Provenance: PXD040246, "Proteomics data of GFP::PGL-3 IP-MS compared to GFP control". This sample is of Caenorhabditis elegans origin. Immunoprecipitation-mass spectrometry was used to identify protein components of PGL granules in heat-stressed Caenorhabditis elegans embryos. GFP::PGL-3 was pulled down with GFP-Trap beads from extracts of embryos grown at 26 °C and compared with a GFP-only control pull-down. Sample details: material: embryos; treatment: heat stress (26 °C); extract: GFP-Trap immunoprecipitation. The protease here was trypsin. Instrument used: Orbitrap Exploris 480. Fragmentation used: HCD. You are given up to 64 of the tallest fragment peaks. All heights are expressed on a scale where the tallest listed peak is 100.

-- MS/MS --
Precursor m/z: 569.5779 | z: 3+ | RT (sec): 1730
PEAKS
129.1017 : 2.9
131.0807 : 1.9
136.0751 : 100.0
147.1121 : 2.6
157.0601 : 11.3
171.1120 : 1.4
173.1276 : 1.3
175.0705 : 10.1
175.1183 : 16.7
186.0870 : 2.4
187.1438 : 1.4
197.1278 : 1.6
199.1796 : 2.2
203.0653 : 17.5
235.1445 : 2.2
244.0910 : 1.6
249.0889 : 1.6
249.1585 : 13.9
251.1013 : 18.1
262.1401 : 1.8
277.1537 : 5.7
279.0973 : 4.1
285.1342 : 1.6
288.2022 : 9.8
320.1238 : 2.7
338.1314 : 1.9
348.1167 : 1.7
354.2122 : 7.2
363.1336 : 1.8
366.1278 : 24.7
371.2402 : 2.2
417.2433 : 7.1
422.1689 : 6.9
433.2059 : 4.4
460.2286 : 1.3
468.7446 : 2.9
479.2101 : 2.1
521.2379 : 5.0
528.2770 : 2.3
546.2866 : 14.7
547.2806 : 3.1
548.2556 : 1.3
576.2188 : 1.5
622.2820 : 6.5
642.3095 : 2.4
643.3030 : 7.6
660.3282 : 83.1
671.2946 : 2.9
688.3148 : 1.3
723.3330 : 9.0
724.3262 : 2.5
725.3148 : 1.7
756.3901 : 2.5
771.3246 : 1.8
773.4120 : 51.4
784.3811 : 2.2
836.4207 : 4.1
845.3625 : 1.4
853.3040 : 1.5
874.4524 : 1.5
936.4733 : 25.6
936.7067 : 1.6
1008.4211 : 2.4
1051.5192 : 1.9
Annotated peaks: 129.1017 (y1-H2O+), 136.0751 (immonium Y), 147.1121 (y1+), 251.1013 (a2+), 262.1401 (y2+), 279.0973 (b2+), 363.1336 (internal TM(+15.99)N), 422.1689 (y3+), 521.2379 (y4+), 622.2820 (y5+), 723.3330 (y6+), 836.4207 (y7+), 853.3040 (b7-H2O+)
Putative peptide: DYTM(+15.99)NTELTTVC(+57.02)DK (99%)
Precursor error: -3.3 ppm; Backbone bonds with an ion: 8 of 13; Source protein: Vitellogenin-2 (vit-2, P05690); Residues: 1089-1102; Taxon: Caenorhabditis elegans; Precursor neutral mass: 1705.712 Da; Order not shown by the fragments: D1-Y2, T3-E7